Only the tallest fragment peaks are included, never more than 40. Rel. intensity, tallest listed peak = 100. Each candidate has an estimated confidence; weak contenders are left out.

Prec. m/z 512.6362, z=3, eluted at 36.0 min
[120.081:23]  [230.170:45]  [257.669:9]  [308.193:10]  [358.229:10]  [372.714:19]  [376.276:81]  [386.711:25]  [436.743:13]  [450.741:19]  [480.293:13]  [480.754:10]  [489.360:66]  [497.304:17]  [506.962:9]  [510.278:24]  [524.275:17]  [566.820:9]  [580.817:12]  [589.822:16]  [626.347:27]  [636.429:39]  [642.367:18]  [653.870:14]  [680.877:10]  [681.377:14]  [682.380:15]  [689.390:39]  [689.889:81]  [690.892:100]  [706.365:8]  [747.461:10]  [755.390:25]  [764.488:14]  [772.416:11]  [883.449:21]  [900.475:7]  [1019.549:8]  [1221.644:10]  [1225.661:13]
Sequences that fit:
1. [TMT6plex]-QREEQFLK[TMT6plex] (99%)
Elemental formula: C63[13C]8H116N16[15N]2O19
Calculated mass: 1534.8873 Da
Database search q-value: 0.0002
Precursor neutral mass: 1534.887 Da
Peak annotations:
[120.081:23](immonium F)  [230.170:45](tag ion)  [257.669:9](b2^2)  [308.193:10](n/a)  [358.229:10](b1)  [372.714:19](n/a)  [376.276:81](y1)  [386.711:25](b4^2)  [436.743:13](n/a)  [450.741:19](b5^2)  [480.293:13](n/a)  [480.754:10](n/a)  [489.360:66](y2)  [497.304:17](b2-17)  [506.962:9](precursor-17^3)  [510.278:24](n/a)  [524.275:17](b6^2)  [566.820:9](n/a)  [580.817:12](b7^2)  [589.822:16](n/a)  [626.347:27](b3-17)  [636.429:39](y3)  [642.367:18](n/a)  [653.870:14](n/a)  [680.877:10](n/a)  [681.377:14](n/a)  [682.380:15](n/a)  [689.390:39](n/a)  [689.889:81](n/a)  [690.892:100](n/a)  [706.365:8](n/a)  [747.461:10](y4-17)  [755.390:25](b4-17)  [764.488:14](y4)  [772.416:11](b4)  [883.449:21](b5-17)  [900.475:7](b5)  [1019.549:8](n/a)  [1221.644:10](n/a)  [1225.661:13](n/a)

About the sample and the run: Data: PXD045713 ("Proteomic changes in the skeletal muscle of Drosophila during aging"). Species sampled: Drosophila melanogaster. Conditions of this sample: run type: fraction series; strain: w1118; material: thorax (skeletal muscle), male; mixed conditions: age 1 week and 8 weeks; fraction: 13. Digest: trypsin. For these measurements the instrument was Orbitrap Fusion and fragmentation was done by HCD.